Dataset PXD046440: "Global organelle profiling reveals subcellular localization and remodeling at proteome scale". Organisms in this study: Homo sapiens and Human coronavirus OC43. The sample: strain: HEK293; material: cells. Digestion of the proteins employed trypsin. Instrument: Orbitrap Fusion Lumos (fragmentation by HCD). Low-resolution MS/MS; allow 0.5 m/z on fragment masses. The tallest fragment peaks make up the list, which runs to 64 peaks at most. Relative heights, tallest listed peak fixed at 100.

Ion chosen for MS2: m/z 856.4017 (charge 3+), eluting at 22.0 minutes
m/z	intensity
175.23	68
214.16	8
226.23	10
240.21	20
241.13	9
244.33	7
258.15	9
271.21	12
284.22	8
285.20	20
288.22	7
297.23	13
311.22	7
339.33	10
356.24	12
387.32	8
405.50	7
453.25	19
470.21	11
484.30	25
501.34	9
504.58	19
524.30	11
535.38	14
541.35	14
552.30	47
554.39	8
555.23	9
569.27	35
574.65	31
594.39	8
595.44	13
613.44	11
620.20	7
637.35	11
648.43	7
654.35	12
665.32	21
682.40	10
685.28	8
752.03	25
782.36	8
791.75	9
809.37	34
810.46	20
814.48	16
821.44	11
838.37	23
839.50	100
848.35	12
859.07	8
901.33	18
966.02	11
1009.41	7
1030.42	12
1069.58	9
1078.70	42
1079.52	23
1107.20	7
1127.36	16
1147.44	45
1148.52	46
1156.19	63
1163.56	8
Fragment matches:
284.22 y2
809.37 y6
405.50 y6(2+)
1147.44 y9
574.65 y9(2+)
901.33 y16(2+)
1030.42 y18(2+)
1078.70 y19(2+)
1127.36 y20(2+)
752.03 y20(3+)
258.15 b2
620.20 b6-H2O
814.48 b16-H2O(2+)
810.46 y6 M+1
Proposed sequence: EQGPPEEGSGSHEVPQLPQYHHK
Confidence in the match: probable
Modifications: none
Molecular formula: C111H163N33O38
Mass error: -0.2 ppm
Bonds covered: 8 of 22
Organism: Homo sapiens